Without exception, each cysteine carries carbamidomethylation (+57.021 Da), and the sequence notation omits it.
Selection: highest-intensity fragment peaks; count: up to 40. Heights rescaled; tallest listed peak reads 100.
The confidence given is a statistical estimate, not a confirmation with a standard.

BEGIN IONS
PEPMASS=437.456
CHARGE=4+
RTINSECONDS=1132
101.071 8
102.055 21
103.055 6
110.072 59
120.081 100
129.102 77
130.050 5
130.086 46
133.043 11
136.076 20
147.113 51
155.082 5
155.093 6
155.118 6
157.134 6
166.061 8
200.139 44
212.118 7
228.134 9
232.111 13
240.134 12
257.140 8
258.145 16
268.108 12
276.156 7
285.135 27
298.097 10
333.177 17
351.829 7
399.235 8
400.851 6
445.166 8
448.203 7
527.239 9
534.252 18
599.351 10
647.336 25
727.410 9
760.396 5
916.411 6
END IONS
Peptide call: FHCVCKRPDVDGEK - 99%
PTMs: only the fixed ones
Formula: C73H115N23O23S2
Theoretical neutral mass: 1745.7978 Da
Explained intensity: 67%
Protein: Small ribosomal subunit protein bS1m (Mrps28, Q9CY16)
Peaks accounted for: 147.11: y1; 276.16: y2; 333.18: y3; 448.20: y4; 285.14: b2; 445.17: b3; 400.85: b9^3; 129.10: y1-H2O; 130.09: y1-NH3; 258.15: y2-H2O; 534.25: b8-H2O^2; 257.14: a2; 298.10: HC internal; 102.06: immonium E; 110.07: immonium H; 120.08: immonium F; 133.04: immonium C(cam)

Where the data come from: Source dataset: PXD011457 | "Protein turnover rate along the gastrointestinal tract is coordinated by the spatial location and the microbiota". Origin (species): Mus musculus. Sample details: fraction: SAX fraction pH 11. The sample was digested using trypsin. The spectra were recorded with HCD fragmentation.